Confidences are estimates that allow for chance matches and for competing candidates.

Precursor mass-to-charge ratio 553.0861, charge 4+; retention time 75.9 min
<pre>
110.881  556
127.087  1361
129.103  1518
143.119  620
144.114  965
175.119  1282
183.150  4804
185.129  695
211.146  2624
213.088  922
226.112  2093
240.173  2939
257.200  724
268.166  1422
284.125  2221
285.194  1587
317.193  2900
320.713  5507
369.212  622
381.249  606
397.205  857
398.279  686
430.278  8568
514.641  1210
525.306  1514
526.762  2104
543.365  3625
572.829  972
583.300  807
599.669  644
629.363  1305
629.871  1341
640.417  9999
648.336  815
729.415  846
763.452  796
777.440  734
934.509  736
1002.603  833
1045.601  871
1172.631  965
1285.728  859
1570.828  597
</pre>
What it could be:
  K(carb)LIAKGYDLKPDAIPIIAAR, 30%
  (carb)-KLIAKGYDLKPDAIPIIAAR, 5%
Observed mass: 2208.315 Da
What each peak is (best match):
<pre>
110.881  556 = none
127.087  1361 = none
129.103  1518 = none
143.119  620 = none
144.114  965 = a1
175.119  1282 = y1
183.150  4804 = int(IP-CO)
185.129  695 = int(IA)
211.146  2624 = int(IP)
213.088  922 = int(PD)
226.112  2093 = none
240.173  2939 = none
257.200  724 = a2
268.166  1422 = b2-NH3
284.125  2221 = int(PDA)
285.194  1587 = b2
317.193  2900 = y3
320.713  5507 = y6^2+
369.212  622 = none
381.249  606 = b3-NH3
397.205  857 = none
398.279  686 = b3
430.278  8568 = y4
514.641  1210 = none
525.306  1514 = none
526.762  2104 = none
543.365  3625 = y5
572.829  972 = none
583.300  807 = none
599.669  644 = none
629.363  1305 = none
629.871  1341 = none
640.417  9999 = y6
648.336  815 = none
729.415  846 = none
763.452  796 = none
777.440  734 = none
934.509  736 = none
1002.603  833 = none
1045.601  871 = b9
1172.631  965 = none
1285.728  859 = none
1570.828  597 = none
</pre>

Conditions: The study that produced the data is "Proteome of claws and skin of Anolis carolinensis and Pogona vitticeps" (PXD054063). Organisms in this study: Anolis carolinensis and Pogona vitticeps. Recorded for this sample: material: back skin. Digestion was done with trypsin. Fragmentation was carried out by HCD, with Orbitrap Exploris 480 as the instrument.